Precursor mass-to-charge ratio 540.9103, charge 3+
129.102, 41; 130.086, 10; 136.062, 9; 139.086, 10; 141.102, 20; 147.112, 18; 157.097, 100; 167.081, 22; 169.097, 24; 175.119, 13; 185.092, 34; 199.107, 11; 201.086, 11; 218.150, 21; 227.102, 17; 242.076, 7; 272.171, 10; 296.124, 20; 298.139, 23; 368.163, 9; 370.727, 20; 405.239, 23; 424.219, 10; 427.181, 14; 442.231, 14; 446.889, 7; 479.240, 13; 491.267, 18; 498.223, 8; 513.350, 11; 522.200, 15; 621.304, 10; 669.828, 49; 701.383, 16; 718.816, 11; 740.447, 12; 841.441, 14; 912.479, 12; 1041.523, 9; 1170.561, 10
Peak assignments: y(1)+ +K (147.112), y(2)+ +A (218.150), y(6)+ (701.383), y(13)++ (718.816), b(2)+ +SP (185.092), y(1)-H2O+ (129.102), y(1)-NH3+ (130.086), y(8)-H3PO4+ (841.441), y(9)-H3PO4+ (912.479), y(10)-H3PO4+ (1041.523), y(11)-H3PO4+ (1170.561), y(12)-H3PO4++ (621.304), y(13)-H3PO4++ (669.828), b(2)-H2O+ (167.081), a(2)+ (157.097), internal PA-CO (141.102), internal PA (169.097), internal PE-CO (199.107), internal AE (201.086), internal PE (227.102), internal PAE (298.139), internal PAEE (427.181)
Likeliest peptide: SPPAEEAAS[+79.9663]PEKEAK
How sure: near certain
Elemental formula: C65H106N17O29P; Monoisotopic mass: 1619.7080 Da; Precursor mass error: +0.7 ppm; Backbone bonds with an ion: 4 of 14; Measured neutral mass: 1619.709 Da; Order not shown by the fragments: S1-P2, P3-S9, P10-E13

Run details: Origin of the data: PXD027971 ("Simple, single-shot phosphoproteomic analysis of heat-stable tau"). The study covers Macaca mulatta and Rattus norvegicus. The study develops an antibody-free, single-shot LC-MS/MS method to profile phosphorylation across the whole heat-stable tau protein, first in young versus aged rat frontal cortex and then in rhesus macaque prefrontal cortex. Macaques of different ages, young (<18 years) and aged (>18 years), including an aged animal with known low tau phosphorylation, were analysed. Each sample was run as total lysate and after TiO2 phosphopeptide enrichment, using either DTT or TCEP reduction. Recorded for this sample: material: dorsolateral prefrontal cortex; time: 7 years of age; age group: young; extract: heat-stable fraction, TiO2 phosphopeptide enrichment. The proteins were cleaved with trypsin. Acquired on Q Exactive.